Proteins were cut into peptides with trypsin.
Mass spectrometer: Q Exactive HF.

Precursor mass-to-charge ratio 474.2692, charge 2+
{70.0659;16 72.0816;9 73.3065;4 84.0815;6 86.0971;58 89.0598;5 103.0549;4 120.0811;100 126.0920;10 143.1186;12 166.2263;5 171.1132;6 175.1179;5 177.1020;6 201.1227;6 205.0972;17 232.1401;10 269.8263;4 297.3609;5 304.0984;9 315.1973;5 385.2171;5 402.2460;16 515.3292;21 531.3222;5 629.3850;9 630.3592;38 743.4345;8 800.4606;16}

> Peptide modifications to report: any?
Yes, report acetylation on K6.

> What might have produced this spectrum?
FGLDIK(ac)GR [99%]

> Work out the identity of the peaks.
mz,ion
86.0971,Imm-L/I
120.0811,Imm-F
126.0920,Imm-K(ac)-NH3
143.1186,Imm-K(ac)
171.1132,int(GL)
175.1179,y1
177.1020,a2
205.0972,b2
232.1401,y2
385.2171,y3-NH3
402.2460,y3
515.3292,y4
630.3592,y5
743.4345,y6
800.4606,y7

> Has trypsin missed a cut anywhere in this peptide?
No missed cleavages.

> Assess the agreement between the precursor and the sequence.
The m/z should be 474.2691 in theory, so the error is +0.2 ppm.

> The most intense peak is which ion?
m/z 120.0811: Imm-F, the immonium ion of phenylalanine.

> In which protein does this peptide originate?
Mitochondrial amidoxime reducing component 2 (Mtarc2, Q922Q1), residues 151 to 158.